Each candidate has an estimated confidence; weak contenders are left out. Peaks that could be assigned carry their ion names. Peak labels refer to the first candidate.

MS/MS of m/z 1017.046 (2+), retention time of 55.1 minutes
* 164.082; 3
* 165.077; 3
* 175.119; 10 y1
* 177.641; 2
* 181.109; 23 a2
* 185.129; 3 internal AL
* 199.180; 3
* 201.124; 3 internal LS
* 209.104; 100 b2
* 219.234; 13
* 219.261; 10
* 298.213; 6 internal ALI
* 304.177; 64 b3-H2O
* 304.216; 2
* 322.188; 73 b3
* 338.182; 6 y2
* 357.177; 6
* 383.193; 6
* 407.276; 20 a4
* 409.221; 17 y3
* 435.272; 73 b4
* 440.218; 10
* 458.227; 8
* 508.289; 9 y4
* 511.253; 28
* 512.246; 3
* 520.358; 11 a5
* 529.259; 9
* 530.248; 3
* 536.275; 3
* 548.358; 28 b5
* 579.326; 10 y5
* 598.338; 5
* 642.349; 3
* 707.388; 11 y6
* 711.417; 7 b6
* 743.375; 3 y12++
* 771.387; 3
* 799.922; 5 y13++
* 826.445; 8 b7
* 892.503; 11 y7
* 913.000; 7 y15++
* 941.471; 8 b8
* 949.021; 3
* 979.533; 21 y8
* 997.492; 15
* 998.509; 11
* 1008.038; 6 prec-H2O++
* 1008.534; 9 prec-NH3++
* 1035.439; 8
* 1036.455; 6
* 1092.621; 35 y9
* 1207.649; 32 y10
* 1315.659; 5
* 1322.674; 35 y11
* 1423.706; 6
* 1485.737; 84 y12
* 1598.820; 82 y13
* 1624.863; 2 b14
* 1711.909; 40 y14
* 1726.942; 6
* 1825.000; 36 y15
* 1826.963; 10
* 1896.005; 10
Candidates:
#1 HALIIYDDLSK[Carbamidomethyl]QAVAYR	probable, 90%
Modifications: carbamidomethylation on K11 | Chemical formula: C92H145N25O27 | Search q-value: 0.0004 | Protein's organism: Drosophila melanogaster | Measured neutral mass: 2032.077 Da

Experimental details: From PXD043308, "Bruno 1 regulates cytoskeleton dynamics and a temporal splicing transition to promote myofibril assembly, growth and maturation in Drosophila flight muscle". The sample was prepared from Drosophila melanogaster. Conditions of this sample: material: flight muscle. The peptides come from proteins digested with trypsin. Fragmentation: HCD; instrument: Q Exactive HF.